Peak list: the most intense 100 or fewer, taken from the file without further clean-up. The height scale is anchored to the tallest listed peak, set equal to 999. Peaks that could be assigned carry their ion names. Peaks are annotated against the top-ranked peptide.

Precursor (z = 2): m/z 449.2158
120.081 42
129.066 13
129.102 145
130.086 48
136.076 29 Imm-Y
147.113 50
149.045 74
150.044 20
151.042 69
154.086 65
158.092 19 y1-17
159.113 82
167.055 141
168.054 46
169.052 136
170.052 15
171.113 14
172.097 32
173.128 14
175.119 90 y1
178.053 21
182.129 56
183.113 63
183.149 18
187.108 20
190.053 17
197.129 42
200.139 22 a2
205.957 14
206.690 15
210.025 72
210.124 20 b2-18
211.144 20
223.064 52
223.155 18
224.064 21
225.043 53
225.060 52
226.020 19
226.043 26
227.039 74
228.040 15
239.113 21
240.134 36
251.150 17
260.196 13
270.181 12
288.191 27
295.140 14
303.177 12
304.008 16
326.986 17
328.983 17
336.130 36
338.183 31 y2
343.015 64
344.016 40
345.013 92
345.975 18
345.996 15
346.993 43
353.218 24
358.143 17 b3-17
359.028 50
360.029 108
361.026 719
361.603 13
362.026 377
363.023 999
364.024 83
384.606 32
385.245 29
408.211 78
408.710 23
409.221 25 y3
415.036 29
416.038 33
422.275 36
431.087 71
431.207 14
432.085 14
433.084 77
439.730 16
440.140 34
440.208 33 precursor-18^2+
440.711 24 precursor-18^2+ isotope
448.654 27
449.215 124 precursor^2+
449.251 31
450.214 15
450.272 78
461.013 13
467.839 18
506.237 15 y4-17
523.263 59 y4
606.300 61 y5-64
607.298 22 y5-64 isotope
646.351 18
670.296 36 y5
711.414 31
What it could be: {"QVM[+15.9949]NAYR": "strong"}
Mods: oxidation on M3; Monoisotopic mass: 896.4174 Da; Intensity explained: 11%; Backbone bonds with an ion: 5 of 6; Measured neutral mass: 896.417 Da

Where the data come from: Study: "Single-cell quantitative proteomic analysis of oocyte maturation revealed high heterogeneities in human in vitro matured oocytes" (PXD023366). Source species: Homo sapiens. The sample: material: oocyte (single cell); time: metaphase II; treatment: in vitro maturation. The proteins underwent trypsin digestion. Fragmentation was carried out by HCD, with Q Exactive HF as the instrument.